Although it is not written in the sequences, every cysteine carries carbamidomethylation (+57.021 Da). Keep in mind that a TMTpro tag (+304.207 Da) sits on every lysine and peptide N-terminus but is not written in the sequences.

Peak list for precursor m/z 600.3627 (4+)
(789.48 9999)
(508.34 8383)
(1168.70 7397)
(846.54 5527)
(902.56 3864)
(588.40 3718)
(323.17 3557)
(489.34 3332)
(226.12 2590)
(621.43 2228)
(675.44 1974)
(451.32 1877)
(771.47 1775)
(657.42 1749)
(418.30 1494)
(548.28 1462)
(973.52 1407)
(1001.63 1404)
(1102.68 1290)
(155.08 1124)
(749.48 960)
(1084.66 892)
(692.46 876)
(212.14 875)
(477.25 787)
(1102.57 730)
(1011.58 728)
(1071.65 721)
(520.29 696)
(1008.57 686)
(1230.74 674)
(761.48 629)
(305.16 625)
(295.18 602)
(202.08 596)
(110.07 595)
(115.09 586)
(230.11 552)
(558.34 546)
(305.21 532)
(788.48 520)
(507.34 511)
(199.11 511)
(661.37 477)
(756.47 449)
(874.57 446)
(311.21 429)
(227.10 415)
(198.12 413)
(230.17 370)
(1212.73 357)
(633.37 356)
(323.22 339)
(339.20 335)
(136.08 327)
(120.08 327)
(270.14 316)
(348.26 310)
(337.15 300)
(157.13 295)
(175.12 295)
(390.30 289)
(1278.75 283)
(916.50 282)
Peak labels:
- 451.32: y1
- 508.34: y2
- 621.43: y3
- 692.46: y4
- 749.48: y5
- 846.54: y6
- 1071.65: y8
- 1168.70: y9
- 418.30: b1
- 489.34: b2
- 588.40: b3
- 675.44: b4
- 789.48: b5
- 902.56: b6
- 1001.63: b7
- 1102.68: b8
- 1230.74: b9
- 657.42: b4-18
- 771.47: b5-18
- 1084.66: b8-18
- 1212.73: b9-18
- 390.30: a1
- 761.48: a5
- 874.57: a6
- 155.08: int(PG)
- 198.12: int(QP-28)
- 202.08: int(SN)
- 226.12: int(QP)
- 230.11: int(TQ)
- 323.17: int(QPP)
- 339.20: int(PGAI)
- 477.25: int(PPQPG)
- 548.28: int(PPQPGA)
- 305.21: tag ion
Plausible peptides:
1. IAVSNIVTQPPQPGAIGK - very high
Mods: only the fixed ones; Formula: C96[13C]14H186N24[15N]4O30; Theoretical neutral mass: 2397.4241 Da; Protein: Trafficking protein particle complex subunit 8 (Trappc8, F1M9W9); Order taken from the database: P11-Q12

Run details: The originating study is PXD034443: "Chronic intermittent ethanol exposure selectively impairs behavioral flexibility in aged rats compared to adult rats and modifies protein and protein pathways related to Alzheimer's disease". Organism: Rattus norvegicus. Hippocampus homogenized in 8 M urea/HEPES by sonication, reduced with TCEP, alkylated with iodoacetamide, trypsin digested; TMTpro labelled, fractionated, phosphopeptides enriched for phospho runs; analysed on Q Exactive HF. The sample: material: hippocampus; time: aged (70 weeks old at start); tmt mix: ethanol gavage and water gavage rats; fraction: 16. enzyme=trypsin. The instrument used was Q Exactive HF.